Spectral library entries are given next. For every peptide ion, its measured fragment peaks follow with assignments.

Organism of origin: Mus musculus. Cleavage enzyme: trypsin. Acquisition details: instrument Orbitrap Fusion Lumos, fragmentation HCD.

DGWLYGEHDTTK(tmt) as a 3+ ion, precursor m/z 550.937
132.081  6%, 136.076  12% (immonium Y), 145.061  3% (a2), 159.092  100% (immonium W), 170.060  5%, 178.198  2%
178.204  7%, 187.087  12%, 216.113  2% (internal GW-CO), 221.092  2% (internal YG), 221.103  2%, 230.170  12% (intact tag)
235.144  4%, 244.108  4% (internal GW), 249.098  3% (internal EH-H2O), 249.160  6% (internal LY-CO), 253.093  14% (internal HD), 254.092  2%
255.149  3%, 267.109  4% (internal EH), 272.176  5%, 277.155  2% (internal LY), 295.119  2%, 306.120  4% (internal GEH-H2O)
313.130  8%, 324.130  5% (internal GEH), 334.176  3% (internal LYG), 341.125  7% (b3-H2O), 359.135  12% (b3), 364.125  2%
376.276  21% (y1), 406.727  7% (y5-H2O++), 409.220  3%, 415.732  29% (y5++), 439.157  6% (internal GEHD), 459.199  5%
471.248  3% (y6-H2O++), 473.329  6%, 477.324  22% (y2), 487.194  6% (internal YGEH), 491.246  3%, 499.759  3% (y7-H2O++)
508.764  12% (y7++), 529.355  3%, 534.345  3%, 560.361  3% (y3-H2O), 572.284  3%, 578.371  47% (y3)
581.291  5% (y8-H2O++), 590.296  24% (y8++), 602.221  6%, 611.278  5%, 628.423  4%, 637.833  3% (y9-H2O++)
646.838  14% (y9++), 675.387  7% (y4-H2O), 693.398  63% (y4), 703.267  2%, 715.305  4%, 830.456  14% (y5)
838.405  8%, 943.545  3%, 1001.469  2%, 1016.520  7% (y7)
Confidence in the match: almost certain, 99%